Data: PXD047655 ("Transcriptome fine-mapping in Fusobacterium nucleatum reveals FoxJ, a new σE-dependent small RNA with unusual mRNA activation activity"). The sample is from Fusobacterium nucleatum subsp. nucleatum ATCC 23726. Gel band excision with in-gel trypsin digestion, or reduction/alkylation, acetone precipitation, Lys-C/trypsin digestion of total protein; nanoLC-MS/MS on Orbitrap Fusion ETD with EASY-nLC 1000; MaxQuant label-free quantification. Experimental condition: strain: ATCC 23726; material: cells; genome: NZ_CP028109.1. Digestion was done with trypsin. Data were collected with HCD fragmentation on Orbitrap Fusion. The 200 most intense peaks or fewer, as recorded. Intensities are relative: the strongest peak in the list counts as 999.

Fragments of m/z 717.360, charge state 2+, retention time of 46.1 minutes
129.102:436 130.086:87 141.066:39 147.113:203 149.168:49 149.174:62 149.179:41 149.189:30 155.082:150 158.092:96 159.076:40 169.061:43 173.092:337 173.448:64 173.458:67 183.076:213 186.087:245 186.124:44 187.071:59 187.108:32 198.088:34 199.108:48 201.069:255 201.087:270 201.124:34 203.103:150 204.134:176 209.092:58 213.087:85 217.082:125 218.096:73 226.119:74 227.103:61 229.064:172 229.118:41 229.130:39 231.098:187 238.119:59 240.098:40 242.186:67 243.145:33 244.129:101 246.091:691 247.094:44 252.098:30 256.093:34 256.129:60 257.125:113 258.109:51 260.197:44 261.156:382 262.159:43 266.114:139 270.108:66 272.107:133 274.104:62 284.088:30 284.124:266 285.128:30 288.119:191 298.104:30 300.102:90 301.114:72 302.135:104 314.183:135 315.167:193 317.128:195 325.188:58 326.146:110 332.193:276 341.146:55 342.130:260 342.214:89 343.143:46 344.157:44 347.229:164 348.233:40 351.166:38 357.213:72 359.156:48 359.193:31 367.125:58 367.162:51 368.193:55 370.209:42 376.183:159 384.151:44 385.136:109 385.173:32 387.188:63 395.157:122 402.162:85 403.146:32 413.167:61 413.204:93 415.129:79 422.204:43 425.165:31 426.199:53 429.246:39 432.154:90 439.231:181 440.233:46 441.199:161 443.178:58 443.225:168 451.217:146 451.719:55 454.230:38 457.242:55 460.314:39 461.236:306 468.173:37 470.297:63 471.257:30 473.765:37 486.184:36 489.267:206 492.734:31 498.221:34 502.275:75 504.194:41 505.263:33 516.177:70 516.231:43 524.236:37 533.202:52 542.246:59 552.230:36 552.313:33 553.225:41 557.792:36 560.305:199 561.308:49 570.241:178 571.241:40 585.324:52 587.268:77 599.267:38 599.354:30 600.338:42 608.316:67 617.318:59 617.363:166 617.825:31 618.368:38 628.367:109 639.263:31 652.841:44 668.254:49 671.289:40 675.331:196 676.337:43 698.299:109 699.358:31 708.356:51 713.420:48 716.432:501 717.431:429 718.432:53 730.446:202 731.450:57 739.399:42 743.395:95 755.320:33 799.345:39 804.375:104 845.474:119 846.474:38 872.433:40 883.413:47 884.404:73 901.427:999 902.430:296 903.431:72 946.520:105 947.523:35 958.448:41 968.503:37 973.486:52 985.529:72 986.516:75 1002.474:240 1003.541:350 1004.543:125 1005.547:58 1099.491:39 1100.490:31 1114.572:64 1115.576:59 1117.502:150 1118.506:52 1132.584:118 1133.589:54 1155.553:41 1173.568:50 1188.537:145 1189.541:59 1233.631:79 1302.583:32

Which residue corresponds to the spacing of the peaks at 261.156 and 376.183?
The step is 115.027; aspartate (D) has residue mass 115.027 and matches it.

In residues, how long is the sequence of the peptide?
Its length is 13 residues.

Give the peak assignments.
| m/z | ion |
|---|---|
| 147.113 | y1+ |
| 261.156 | y2+ |
| 376.183 | y3+ |
| 489.267 | y4+ |
| 617.363 | y5+ |
| 730.446 | y6+ |
| 845.474 | y7+ |
| 946.520 | y8+ |
| 473.765 | y8++ |
| 1003.541 | y9+ |
| 502.275 | y9++ |
| 1132.584 | y10+ |
| 1233.631 | y11+ |
| 617.318 | y11++ |
| 652.841 | y12++ |
| 201.087 | b2+ |
| 302.135 | b3+ |
| 1173.568 | b11+ |
| 129.102 | y1-H2O+ |
| 130.086 | y1-NH3+ |
| 243.145 | y2-H2O+ |
| 244.129 | y2-NH3+ |
| 359.156 | y3-NH3+ |
| 471.257 | y4-H2O+ |
| 599.354 | y5-H2O+ |
| 600.338 | y5-NH3+ |
| 713.420 | y6-NH3+ |
| 357.213 | y6-NH3++ |
| 985.529 | y9-H2O+ |
| 986.516 | y9-NH3+ |
| 1114.572 | y10-H2O+ |
| 557.792 | y10-H2O++ |
| 608.316 | y11-H2O++ |
| 183.076 | b2-H2O+ |
| 284.124 | b3-H2O+ |
| 413.167 | b4-H2O+ |
| 799.345 | b8-H2O+ |
| 1155.553 | b11-H2O+ |
| 173.092 | a2+ |
| 708.356 | precursor-H2O++ |
| 256.093 | GTD-H2O internal |
| 270.108 | TEG-H2O internal |
| 274.104 | GTD internal |
| 288.119 | TEG internal |
| 387.188 | GTDL internal |
| 403.146 | EGTD internal |
| 470.297 | DLKL internal |
| 262.159 | y2+ M+1 |
| 285.128 | b3-H2O+ M+1 |
| 617.825 | y11++ M+1 |
| 618.368 | y5+ M+1 |
| 731.450 | y6+ M+1 |
| 846.474 | y7+ M+1 |
| 947.523 | y8+ M+1 |
| 1004.543 | y9+ M+1 |
| 1005.547 | y9+ M+2 |
| 1115.576 | y10-H2O+ M+1 |
| 1133.589 | y10+ M+1 |

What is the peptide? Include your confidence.
#1 EATEGTDLKLDNK - almost certain
Likely co-fragmented peptide: MNADTPEDVEQGK, 2+, precursor 717.31. Ions: y2+ 204.134, b2+ 246.091, b3+ 317.128, y3+ 332.193, b4+ 432.154, y4+ 461.236, b5+ 533.202, y5+ 560.305, y6+ 675.331, y7+ 804.375, y8+ 901.427, y9+ 1002.474, y10+ 1117.502, y11+ 1188.537, y12+ 1302.583